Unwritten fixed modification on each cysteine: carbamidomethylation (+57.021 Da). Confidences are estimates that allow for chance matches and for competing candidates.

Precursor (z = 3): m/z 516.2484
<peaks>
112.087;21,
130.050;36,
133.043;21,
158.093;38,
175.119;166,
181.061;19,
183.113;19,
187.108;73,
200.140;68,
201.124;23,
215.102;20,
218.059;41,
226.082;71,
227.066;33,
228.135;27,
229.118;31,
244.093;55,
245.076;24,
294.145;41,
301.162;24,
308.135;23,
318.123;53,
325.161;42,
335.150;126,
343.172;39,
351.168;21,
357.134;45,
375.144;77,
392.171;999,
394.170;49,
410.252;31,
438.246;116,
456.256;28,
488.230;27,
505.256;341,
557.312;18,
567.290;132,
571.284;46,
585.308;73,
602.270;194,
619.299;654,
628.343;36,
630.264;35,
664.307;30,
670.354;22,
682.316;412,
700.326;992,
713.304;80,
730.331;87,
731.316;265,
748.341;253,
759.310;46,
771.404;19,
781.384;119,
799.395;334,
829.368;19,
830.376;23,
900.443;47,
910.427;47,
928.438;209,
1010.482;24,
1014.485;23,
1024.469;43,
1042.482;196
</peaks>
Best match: EGRLEDVENLGCR
Match probability: 0.99
Modified residues: only the fixed ones
Error: +1.8 ppm
Explained intensity: 90%
Bond coverage: 9 of 12
Species: Homo sapiens
Observed mass: 1545.723 Da
Fragment assignments: y3 392.171, b6 700.326, y5 619.299, b6-H2O 682.316, y4 505.256, b7 799.395, y6-NH3 731.316, y6 748.341, b8 928.438, b9 1042.482, y5-NH3 602.270, y1 175.119, b5-H2O 567.290, y2 335.150, b7-H2O 781.384, b4-H2O 438.246, y6-H2O 730.331, y3-NH3 375.144, int DV-CO 187.108, int EN-H2O 226.082, int NL-CO 200.140, int EN 244.093, y2-NH3 318.123, b8-H2O 910.427, a8 900.443, b9-H2O 1024.469, b3-H2O 325.161, int GC 218.059, b3 343.172, y1-NH3 158.093, int ED-H2O 227.066, int VE 229.118, b4 456.256, int NL 228.135, y4-NH3 488.230, int ED 245.076, y7-NH3 830.376, a9 1014.485, int VE-CO 201.124, immonium R-NH3 112.087, immonium C(cam) 133.043, int DV 215.102, a7 771.404

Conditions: Sample organism: Homo sapiens. Conditions of this sample: strain: HEK293T; material: cells; method: Q Exactive, data-dependent MS/MS. Digestion was done with trypsin. The technique used to fragment the peptides was HCD.